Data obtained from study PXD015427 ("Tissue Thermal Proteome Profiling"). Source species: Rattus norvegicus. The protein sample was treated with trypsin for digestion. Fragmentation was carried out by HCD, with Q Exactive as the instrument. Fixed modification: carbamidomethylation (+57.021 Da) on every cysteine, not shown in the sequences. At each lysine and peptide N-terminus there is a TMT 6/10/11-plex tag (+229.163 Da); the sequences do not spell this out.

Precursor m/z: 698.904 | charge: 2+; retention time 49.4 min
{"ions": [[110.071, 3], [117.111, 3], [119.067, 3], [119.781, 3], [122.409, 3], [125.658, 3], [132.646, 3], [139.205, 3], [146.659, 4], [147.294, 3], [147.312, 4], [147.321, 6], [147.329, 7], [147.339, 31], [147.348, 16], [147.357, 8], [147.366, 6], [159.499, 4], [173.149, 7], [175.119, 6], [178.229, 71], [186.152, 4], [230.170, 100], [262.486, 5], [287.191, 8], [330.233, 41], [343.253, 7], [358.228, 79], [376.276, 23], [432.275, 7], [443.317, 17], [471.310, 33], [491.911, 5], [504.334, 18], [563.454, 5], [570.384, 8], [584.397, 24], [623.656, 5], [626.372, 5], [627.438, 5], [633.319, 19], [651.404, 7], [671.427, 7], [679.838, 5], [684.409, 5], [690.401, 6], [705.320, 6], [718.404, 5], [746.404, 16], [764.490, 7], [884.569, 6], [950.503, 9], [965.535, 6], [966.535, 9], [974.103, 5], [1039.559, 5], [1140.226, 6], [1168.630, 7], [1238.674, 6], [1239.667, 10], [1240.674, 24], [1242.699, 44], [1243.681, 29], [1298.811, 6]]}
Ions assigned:
| m/z | ion |
|---|---|
| 376.276 | y1 +K |
| 504.334 | y3 +GA |
| 651.404 | y4 +F |
| 764.490 | y5 +L |
| 287.191 | b1 +G |
| 358.228 | b2 +A |
| 633.319 | b4 +GW(diox) |
| 746.404 | b5 +L |
| 950.503 | b7 +FG |
| 965.535 | y6-NH3 |
| 330.233 | a2 |
| 718.404 | a5 |
| 230.170 | intact tag |
Proposed sequence: GAGW(diox)LFGAK (confidence 90%)
Chemical formula: C60[13C]8H103N13[15N]2O16
Protein match: Serine/threonine-protein phosphatase 6 catalytic subunit (Ppp6c, Q64620)
Position in protein: 211-219
Protein's organism: Rattus norvegicus